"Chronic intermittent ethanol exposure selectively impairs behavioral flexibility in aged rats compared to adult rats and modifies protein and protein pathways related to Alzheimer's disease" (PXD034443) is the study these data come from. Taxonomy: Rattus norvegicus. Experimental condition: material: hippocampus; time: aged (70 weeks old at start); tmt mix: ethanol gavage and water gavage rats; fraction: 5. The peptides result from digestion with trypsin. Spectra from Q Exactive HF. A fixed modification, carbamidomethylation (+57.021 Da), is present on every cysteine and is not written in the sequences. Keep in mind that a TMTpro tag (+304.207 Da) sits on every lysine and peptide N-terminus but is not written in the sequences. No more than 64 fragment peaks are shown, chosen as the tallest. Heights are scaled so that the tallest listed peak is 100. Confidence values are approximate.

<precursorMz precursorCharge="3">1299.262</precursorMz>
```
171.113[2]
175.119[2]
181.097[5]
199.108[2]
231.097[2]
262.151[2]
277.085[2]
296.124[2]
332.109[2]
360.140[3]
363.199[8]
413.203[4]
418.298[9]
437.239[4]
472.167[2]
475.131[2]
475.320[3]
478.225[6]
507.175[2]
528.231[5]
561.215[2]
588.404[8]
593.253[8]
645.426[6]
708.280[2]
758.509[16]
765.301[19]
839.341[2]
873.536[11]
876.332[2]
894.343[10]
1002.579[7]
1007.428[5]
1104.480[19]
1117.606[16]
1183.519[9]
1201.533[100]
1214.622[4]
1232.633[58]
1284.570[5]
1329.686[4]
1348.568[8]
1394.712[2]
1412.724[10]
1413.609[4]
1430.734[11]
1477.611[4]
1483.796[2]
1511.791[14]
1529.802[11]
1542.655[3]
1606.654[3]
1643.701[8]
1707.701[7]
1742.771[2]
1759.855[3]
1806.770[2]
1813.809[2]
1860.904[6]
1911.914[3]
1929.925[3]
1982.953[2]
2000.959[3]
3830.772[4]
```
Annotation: 175.119 is y(1) +R; 262.151 is y(2) +S; 363.199 is y(3) +T; 478.225 is y(4) +D; 593.253 is y(5) +D; 708.280 is y(6) +D; 765.301 is y(7) +G; 894.343 is y(8) +E; 1007.428 is y(9) +L; 1104.480 is y(10) +P; 1201.533 is y(11) +P; 1348.568 is y(12) +M[+15.9949]; 1477.611 is y(13) +E; 1606.654 is y(14) +E; 1707.701 is y(15) +T; 1806.770 is y(16) +V; 418.298 is b(1) +L; 475.320 is b(2) +G; 588.404 is b(3) +L; 645.426 is b(4) +G; 758.509 is b(5) +I; 873.536 is b(6) +D; 1002.579 is b(7) +E; 1117.606 is b(8) +D; 1232.633 is b(9) +D; 1329.686 is b(10) +P; 1430.734 is b(11) +T; 1529.802 is b(12) +V; 1759.855 is b(14) +DD; 1860.904 is b(15) +T; 876.332 is y(8)-H2O; 1183.519 is y(11)-H2O; 1284.570 is y(12)-CH4SO; 1413.609 is y(13)-CH4SO; 1542.655 is y(14)-CH4SO; 1643.701 is y(15)-CH4SO; 1742.771 is y(16)-CH4SO; 1813.809 is y(17)-CH4SO; 1214.622 is b(9)-H2O; 1412.724 is b(11)-H2O; 1511.791 is b(12)-H2O; 1929.925 is b(16)-H2O; 2000.959 is b(17)-H2O; 171.113 is internal GL; 181.097 is internal PT-H2O; 199.108 is internal PT; 231.097 is internal TE; 277.085 is internal EM[+15.9949]; 332.109 is internal DDT; 360.140 is internal TEE; 413.203 is internal DPTV; 437.239 is internal PPLE; 475.131 is internal DEDD; 507.175 is internal TEEM[+15.9949]; 528.231 is internal PTVDD
Possible peptides:
* LGLGIDEDDPTVDDTSAAVTEEM[+15.9949]PPLEGDDDTSR (99%)
Modifications: oxidation on M23; Elemental formula: C154[13C]7H256N38[15N]2O69S; Calculated mass: 3894.7649 Da; Matched intensity: 96%; Bond coverage: 30 of 33; Measured neutral mass: 3894.764 Da; Order taken from the database: S16-A18